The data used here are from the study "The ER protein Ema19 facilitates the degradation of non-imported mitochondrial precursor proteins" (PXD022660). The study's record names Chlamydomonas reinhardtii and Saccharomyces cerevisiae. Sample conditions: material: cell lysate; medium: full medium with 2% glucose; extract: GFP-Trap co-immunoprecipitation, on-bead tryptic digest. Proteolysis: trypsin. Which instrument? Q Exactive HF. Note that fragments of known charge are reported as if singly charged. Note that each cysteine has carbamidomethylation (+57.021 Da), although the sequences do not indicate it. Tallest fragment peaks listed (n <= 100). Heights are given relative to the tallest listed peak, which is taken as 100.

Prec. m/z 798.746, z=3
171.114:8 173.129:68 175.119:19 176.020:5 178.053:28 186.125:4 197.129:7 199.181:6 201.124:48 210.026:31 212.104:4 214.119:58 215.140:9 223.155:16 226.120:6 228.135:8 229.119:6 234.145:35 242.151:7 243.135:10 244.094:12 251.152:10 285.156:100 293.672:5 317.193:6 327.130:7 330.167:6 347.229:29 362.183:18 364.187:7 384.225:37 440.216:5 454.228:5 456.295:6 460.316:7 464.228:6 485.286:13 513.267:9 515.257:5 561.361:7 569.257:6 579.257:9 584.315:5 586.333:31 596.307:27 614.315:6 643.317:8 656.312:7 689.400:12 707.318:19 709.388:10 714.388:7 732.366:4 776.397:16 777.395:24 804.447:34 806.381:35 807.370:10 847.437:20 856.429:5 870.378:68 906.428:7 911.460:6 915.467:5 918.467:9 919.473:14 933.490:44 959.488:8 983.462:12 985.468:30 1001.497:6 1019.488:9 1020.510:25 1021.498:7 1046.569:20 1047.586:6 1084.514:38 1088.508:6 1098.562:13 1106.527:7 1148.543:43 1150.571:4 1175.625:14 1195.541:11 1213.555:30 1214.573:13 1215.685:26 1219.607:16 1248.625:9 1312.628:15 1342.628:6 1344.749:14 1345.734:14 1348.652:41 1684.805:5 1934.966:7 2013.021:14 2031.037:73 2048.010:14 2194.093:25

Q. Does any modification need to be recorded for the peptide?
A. No, none to report.

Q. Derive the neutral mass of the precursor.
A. 2393.216 Da, where the mass equals 3 times (m/z − 1.00728).

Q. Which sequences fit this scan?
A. SLYPDRWTSLELEDQTIISK (0.99)

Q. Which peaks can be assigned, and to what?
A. 2031.04 y17, 173.13 a2, 201.12 b2, 933.49 y8, 1348.65 b11, 234.15 y2, 804.45 y7, 347.23 y3, 2194.09 y18, 1046.57 y9, 1219.61 b10, 1175.63 y10, 2048.01 b17, 2013.02 y17-H2O, 1019.49 b8, 460.32 y4, 364.19 b3, 1106.53 b9, 561.36 y5, 656.31 PDRWT internal, 1001.50 b8-H2O, 1088.51 b9-H2O, 330.17 SLE internal, 732.37 b6

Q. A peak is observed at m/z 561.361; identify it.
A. m/z 561.361 is assigned as y5, that is, the last 5 residues (TIISK), charge 1+.

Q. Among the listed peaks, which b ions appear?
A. b2, b3, b6, b8, b9, b10, b11 and b17.

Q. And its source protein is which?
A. Plasma membrane-associated coenzyme Q6 reductase PGA3 (PGA3, Q12746, Saccharomyces cerevisiae), residues 66 to 85.

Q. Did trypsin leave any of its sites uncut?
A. 1, located after R6.